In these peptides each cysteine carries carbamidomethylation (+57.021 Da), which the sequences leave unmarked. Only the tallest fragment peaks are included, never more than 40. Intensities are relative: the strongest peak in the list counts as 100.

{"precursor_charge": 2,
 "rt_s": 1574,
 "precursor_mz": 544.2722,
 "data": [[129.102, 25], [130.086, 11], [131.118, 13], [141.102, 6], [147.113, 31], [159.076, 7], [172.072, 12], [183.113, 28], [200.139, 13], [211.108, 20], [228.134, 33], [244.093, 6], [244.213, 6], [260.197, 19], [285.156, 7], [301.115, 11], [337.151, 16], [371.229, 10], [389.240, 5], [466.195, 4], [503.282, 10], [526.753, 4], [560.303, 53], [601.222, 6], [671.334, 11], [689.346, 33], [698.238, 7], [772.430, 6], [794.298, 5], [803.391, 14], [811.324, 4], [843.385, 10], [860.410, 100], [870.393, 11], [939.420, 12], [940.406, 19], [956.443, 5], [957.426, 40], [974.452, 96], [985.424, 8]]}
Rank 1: INGNEGNELK
Certainty: 0.99
Modifications: none; Molecular formula: C44H74N14O18; Mass error: -0.6 ppm; Share of listed intensity explained: 78%; Bonds covered: 9 of 9; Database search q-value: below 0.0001; Stretches of unproven order: none
Peak annotations: 129.102 -> y1-18 | 130.086 -> y1-17 | 147.113 -> y1 | 172.072 -> internal NG | 200.139 -> a2 | 211.108 -> b2-17 | 228.134 -> b2 | 244.093 -> internal NE | 260.197 -> y2 | 285.156 -> b3 | 301.115 -> internal GNE | 371.229 -> y3-18 | 389.240 -> y3 | 503.282 -> y4 | 560.303 -> y5 | 671.334 -> y6-18 | 689.346 -> y6 | 803.391 -> y7 | 811.324 -> b8-17 | 843.385 -> y8-17 | 860.410 -> y8 | 956.443 -> y9-18 | 957.426 -> y9-17 | 974.452 -> y9

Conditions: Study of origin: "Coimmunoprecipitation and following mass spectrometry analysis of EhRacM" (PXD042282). The biological material was derived from Entamoeba histolytica HM-1:IMSS. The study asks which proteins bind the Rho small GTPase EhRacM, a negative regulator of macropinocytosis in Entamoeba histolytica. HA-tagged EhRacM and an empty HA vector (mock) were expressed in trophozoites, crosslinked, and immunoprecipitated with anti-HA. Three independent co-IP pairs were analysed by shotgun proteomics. The sample: strain: HM-1:IMSS; material: trophozoites; genotype: HA-EhRacM overexpression; treatment: DSP crosslinking; medium: BIS medium; extract: anti-HA co-immunoprecipitation eluate. The proteins underwent trypsin digestion. Which instrument? Orbitrap Fusion Lumos.